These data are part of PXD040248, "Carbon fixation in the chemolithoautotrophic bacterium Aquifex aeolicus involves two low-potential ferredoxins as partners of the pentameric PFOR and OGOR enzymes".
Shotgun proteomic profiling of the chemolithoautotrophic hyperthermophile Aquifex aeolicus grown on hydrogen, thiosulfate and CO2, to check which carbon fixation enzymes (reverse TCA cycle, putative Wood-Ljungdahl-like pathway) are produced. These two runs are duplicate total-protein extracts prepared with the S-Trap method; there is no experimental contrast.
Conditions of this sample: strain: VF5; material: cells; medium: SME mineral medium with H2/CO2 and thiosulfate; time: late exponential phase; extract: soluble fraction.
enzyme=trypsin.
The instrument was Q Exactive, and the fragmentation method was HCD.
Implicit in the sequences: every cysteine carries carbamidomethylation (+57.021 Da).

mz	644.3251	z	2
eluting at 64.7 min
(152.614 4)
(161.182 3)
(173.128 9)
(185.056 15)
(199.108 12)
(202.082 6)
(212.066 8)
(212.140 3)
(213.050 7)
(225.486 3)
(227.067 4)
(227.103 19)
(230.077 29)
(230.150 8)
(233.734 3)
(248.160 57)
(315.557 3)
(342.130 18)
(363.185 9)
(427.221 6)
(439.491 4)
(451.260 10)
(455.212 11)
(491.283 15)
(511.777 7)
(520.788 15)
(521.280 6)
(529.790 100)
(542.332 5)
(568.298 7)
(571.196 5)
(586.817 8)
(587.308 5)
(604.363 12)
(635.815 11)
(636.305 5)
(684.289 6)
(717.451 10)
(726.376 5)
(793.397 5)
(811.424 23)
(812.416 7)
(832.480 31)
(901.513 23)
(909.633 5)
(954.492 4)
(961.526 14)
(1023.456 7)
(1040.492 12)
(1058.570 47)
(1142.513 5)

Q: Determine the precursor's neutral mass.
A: Multiplying (m/z − 1.00728) by 2 gives a neutral mass of 1286.636 Da.

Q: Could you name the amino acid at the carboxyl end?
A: Lysine, K.

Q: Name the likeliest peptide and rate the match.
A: DNPEDIIKDTK
Confidence: confident

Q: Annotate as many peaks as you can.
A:
199.108  int PE-CO
202.082  a_2
212.066  b_2-H2O
213.050  b_2-NH3
227.103  int PE
230.077  b_2
230.150  y_2-H2O
248.160  y_2
342.130  int PED
363.185  y_3
455.212  int PEDI
491.283  y_4
520.788  y_9-H2O++
521.280  y_9-NH3++
529.790  y_9++
568.298  int PEDII
571.196  b_5
586.817  y_10++
604.363  y_5
635.815  precursor-NH3++
684.289  b_6
717.451  y_6
832.480  y_7
961.526  y_8
1023.456  b_9-NH3
1040.492  b_9
1058.570  y_9

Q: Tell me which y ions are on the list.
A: y2, y3, y4, y5, y6, y7, y8, y9 and y10.

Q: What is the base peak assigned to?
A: Assignment for m/z 529.790: y_9++, i.e. the last 9 residues (PEDIIKDTK), charge 2+.

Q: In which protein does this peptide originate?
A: TldD protein (tldD, O67819), residues 349 to 359.